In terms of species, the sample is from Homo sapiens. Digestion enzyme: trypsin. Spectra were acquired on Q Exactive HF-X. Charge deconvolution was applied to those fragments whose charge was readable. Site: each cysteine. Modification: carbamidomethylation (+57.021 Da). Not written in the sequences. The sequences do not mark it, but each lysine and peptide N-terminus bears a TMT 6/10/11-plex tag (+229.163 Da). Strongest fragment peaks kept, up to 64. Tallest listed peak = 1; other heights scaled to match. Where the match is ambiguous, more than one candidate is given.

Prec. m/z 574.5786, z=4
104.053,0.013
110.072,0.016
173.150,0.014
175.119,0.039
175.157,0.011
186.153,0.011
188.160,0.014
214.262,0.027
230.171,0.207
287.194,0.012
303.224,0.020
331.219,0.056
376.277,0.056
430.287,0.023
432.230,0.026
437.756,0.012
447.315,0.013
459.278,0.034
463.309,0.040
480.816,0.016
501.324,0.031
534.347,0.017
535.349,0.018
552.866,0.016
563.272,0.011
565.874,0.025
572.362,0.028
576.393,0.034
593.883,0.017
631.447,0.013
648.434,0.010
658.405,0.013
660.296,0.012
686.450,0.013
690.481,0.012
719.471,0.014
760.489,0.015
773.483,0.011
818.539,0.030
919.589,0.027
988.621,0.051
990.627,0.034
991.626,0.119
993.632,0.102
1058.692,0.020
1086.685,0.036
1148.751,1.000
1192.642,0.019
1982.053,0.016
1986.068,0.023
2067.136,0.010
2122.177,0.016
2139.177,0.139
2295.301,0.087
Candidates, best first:
1. SDMANSKITEEVKR [90%]
Modifications: only the fixed ones
Chemical formula: C89[13C]12H174N23[15N]3O31S
Monoisotopic mass: 2294.2873 Da
Share of listed intensity explained: 16%
Bond coverage: 6 of 13
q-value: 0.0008
From protein: Nipped-B-like protein (NIPBL, Q6KC79)
Protein positions: 2599-2612
Observed mass: 2294.285 Da
Order not shown by the fragments: S1-D2, A4-K7, I8-E10, V12-K13
Fragment annotation: 104.053 = Imm-M; 175.119 = y1; 230.171 = whole tag; 432.230 = b2; 563.272 = b3; 631.447 = y3; 760.489 = y4; 1192.642 = b7; 2295.301 = p